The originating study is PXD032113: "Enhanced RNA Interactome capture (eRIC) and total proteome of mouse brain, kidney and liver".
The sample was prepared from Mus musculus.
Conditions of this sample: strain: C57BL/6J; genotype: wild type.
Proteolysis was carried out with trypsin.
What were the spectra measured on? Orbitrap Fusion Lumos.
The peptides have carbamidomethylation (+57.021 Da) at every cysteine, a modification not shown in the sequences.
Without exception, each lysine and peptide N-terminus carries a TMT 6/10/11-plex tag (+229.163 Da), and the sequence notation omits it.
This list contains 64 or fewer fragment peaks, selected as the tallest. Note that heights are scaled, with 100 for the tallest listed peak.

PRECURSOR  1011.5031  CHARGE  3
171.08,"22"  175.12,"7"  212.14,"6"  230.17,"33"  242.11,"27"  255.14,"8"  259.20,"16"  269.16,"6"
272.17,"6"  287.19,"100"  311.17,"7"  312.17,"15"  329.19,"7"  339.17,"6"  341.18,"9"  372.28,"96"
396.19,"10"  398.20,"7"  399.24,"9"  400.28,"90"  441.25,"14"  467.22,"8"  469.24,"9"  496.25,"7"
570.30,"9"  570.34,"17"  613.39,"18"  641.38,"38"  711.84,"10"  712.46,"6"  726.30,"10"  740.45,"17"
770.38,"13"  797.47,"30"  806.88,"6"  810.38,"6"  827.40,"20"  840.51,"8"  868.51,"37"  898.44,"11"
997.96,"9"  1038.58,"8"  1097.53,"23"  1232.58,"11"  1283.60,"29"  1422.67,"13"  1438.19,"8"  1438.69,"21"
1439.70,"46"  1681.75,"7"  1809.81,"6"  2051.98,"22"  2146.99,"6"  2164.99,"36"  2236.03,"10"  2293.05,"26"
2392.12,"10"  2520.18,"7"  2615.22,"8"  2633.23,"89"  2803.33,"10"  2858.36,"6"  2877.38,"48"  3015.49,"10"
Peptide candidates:
#1 GIP(+15.99)GAVGAP(+15.99)GPAGASGDRGEAGAAGP(+15.99)SGP(+15.99)AGPR: 0.75
#2 another sequence or form: 0.25
Precursor neutral mass: 3031.487 Da
Ions assigned:
m/z 171.08: P(+15.99)G internal
m/z 175.12: y1
m/z 230.17: intact tag
m/z 242.11: P(+15.99)GA internal
m/z 255.14: y2-NH3
m/z 259.20: a1
m/z 272.17: y2
m/z 287.19: b1
m/z 312.17: y3-NH3
m/z 329.19: y3
m/z 339.17: AP(+15.99)GP internal
m/z 341.18: P(+15.99)GAV internal
m/z 372.28: a2
m/z 396.19: P(+15.99)GPAG internal
m/z 398.20: P(+15.99)GAVG internal
m/z 400.28: b2
m/z 467.22: P(+15.99)GPAGA internal
m/z 469.24: P(+15.99)GAVGA internal
m/z 496.25: y5-NH3
m/z 570.30: y6
m/z 570.34: b4
m/z 613.39: a5
m/z 641.38: b5
m/z 711.84: y16-NH3++
m/z 712.46: a6
m/z 740.45: b6
m/z 770.38: y8
m/z 797.47: b7
m/z 810.38: y9-NH3
m/z 827.40: y9
m/z 840.51: a8
m/z 868.51: b8
m/z 898.44: y10
m/z 997.96: y23++
m/z 1038.58: b10
m/z 1097.53: y13
m/z 1283.60: y15
m/z 1422.67: y16-NH3
m/z 1439.70: y16
m/z 1681.75: y19-NH3
m/z 1809.81: y21-NH3
m/z 2146.99: y25-H2O
m/z 2164.99: y25
m/z 2236.03: y26
m/z 2293.05: y27
m/z 2392.12: y28